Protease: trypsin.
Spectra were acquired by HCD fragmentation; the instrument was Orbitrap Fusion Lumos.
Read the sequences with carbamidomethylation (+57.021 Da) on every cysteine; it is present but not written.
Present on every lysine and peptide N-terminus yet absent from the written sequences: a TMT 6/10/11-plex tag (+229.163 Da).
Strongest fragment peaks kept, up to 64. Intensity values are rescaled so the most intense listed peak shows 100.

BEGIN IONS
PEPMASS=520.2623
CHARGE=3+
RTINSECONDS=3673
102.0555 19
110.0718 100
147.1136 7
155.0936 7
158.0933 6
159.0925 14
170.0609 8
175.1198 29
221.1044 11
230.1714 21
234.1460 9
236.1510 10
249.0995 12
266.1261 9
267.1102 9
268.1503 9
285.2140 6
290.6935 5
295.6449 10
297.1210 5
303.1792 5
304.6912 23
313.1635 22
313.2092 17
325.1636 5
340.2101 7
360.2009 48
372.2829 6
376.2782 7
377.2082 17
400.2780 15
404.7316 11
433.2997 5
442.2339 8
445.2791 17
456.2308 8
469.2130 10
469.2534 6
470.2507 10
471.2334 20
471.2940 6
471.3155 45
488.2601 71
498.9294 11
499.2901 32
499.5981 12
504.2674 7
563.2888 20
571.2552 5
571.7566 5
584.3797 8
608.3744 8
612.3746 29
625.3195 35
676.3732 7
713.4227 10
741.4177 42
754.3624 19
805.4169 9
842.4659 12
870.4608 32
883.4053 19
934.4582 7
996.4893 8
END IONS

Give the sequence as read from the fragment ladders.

The neutral mass of the precursor (m/z 520.2623, 3+) is 1557.765 Da.

y ladder from the C-terminus, baseline water + proton = 19.018:
y1 175.1198: +156.1020 = R
y2 303.1792: +128.0594 = Q
y3 360.2009: +57.0217 = G
y4 488.2601: +128.0592 = Q
y5 625.3195: +137.0594 = H
y6 754.3624: +129.0429 = E
y7 883.4053: +129.0429 = E
y8 996.4893: +113.0840 = L/I
Beyond the last y ion, up to the whole peptide (MH+): 562.28 = a gap consistent with M(+15.99) + W, after taking off the terminal +229.16

b ladder, read from the N-terminal end, beginning with a proton (1.007):
b1 377.2082: +376.2009 = M(+15.99) with the terminal +229.16
b2 563.2888: +186.0806 = W
b3 676.3732: +113.0844 = L/I
b4 805.4169: +129.0437 = E
b5 934.4582: +129.0413 = E

The matching peptide is M[+15.9949]WLEEHQGQR; 1557.756 Da is its calculated mass. Caveat: nothing in these steps tells L from I.

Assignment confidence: secure, 99%
Identified fragments:
| m/z | ion |
|---|---|
| 102.0555 | imm E |
| 110.0718 | imm H |
| 158.0933 | y1-NH3 |
| 159.0925 | imm W |
| 175.1198 | y1 |
| 230.1714 | whole tag |
| 249.0995 | internal EH-H2O |
| 266.1261 | internal HQ |
| 267.1102 | internal EH |
| 303.1792 | y2 |
| 313.1635 | y5(2+) |
| 360.2009 | y3 |
| 377.2082 | b1 |
| 470.2507 | y4-H2O |
| 471.2334 | y4-NH3 |
| 488.2601 | y4 |
| 498.9294 | precursor-CH4SO(3+) |
| 499.2901 | b2-CH4SO |
| 563.2888 | b2 |
| 612.3746 | b3-CH4SO |
| 625.3195 | y5 |
| 676.3732 | b3 |
| 741.4177 | b4-CH4SO |
| 754.3624 | y6 |
| 805.4169 | b4 |
| 870.4608 | b5-CH4SO |
| 883.4053 | y7 |
| 934.4582 | b5 |
| 996.4893 | y8 |